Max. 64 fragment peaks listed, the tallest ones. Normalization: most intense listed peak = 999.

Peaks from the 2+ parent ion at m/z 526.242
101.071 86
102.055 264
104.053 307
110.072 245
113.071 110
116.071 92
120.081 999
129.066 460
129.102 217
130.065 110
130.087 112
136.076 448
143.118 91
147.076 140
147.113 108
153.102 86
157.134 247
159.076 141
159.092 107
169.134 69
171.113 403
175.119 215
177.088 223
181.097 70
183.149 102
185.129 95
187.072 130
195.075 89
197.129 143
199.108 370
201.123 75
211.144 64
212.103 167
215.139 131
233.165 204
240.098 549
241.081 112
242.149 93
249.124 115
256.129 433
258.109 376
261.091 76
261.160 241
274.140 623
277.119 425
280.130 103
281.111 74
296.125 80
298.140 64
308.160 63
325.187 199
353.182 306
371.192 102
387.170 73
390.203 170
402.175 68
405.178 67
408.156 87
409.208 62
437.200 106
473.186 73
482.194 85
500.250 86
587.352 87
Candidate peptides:
* EQIFEMPTG (99%)
Modifications: none; Calculated monoisotopic mass: 1050.4692 Da; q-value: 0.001
Peak annotations:
101.071 86 immonium Q
102.055 264 a1
104.053 307 immonium M
110.072 245 unassigned
113.071 110 unassigned
116.071 92 unassigned
120.081 999 immonium F
129.066 460 unassigned
129.102 217 unassigned
130.065 110 unassigned
130.087 112 unassigned
136.076 448 unassigned
143.118 91 unassigned
147.076 140 unassigned
147.113 108 unassigned
153.102 86 unassigned
157.134 247 unassigned
159.076 141 y2-H2O
159.092 107 unassigned
169.134 69 unassigned
171.113 403 unassigned
175.119 215 unassigned
177.088 223 y2
181.097 70 unassigned
183.149 102 unassigned
185.129 95 unassigned
187.072 130 unassigned
195.075 89 unassigned
197.129 143 unassigned
199.108 370 unassigned
201.123 75 unassigned
211.144 64 unassigned
212.103 167 unassigned
215.139 131 unassigned
233.165 204 unassigned
240.098 549 b2-H2O
241.081 112 b2-NH3
242.149 93 unassigned
249.124 115 unassigned
256.129 433 y3-H2O
258.109 376 b2
261.091 76 unassigned
261.160 241 unassigned
274.140 623 y3
277.119 425 unassigned
280.130 103 unassigned
281.111 74 unassigned
296.125 80 unassigned
298.140 64 unassigned
308.160 63 unassigned
325.187 199 unassigned
353.182 306 b3-H2O
371.192 102 b3
387.170 73 y4-H2O
390.203 170 internal IFE
402.175 68 unassigned
405.178 67 y4
408.156 87 internal FEM
409.208 62 unassigned
437.200 106 unassigned
473.186 73 unassigned
482.194 85 unassigned
500.250 86 b4-H2O
587.352 87 unassigned

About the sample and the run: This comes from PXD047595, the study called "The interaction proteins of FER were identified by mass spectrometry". Taxonomy: Arabidopsis thaliana. Sample conditions: genotype: FER-GFP transgenic; treatment: FER-GFP pull-down. Protease for the digest: trypsin. These are HCD spectra acquired on Q Exactive Plus.